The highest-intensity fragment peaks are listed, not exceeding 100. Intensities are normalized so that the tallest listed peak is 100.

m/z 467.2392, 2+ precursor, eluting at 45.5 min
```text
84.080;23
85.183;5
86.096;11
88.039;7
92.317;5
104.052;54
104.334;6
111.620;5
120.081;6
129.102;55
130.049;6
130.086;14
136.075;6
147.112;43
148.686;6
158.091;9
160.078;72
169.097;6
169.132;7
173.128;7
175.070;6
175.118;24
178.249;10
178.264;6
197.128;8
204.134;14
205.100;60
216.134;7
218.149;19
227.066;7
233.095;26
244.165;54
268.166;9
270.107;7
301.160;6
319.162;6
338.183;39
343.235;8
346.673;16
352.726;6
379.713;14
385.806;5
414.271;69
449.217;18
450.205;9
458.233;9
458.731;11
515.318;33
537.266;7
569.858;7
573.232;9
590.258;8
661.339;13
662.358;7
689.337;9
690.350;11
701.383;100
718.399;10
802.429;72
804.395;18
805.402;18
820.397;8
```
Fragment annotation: y1+ +K 147.112, y2+ +A 218.149, y4+ +PV 414.271, y5+ +T 515.318, y7+ +GE 701.383, y8+ +T 802.429, b2+ +MT 233.095, y1-H2O+ 129.102, y1-NH3+ 130.086, a2+ 205.100, precursor-H2O++ 458.233, internal-PV-CO 169.132, internal-PV 197.128, internal-PVA 268.166, immonium K-NH3 84.080, immonium M 104.052, precursor-H2O++ M+1 458.731
Call: MTGETPVAK
Probability: 99%
Modifications: none
Precursor error: +0.1 ppm
Explained intensity: 53%
Measured neutral mass: 932.464 Da

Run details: Recorded for this sample: organism: Saccharomyces cerevisiae. Digestion enzyme: trypsin. Fragmentation used: HCD.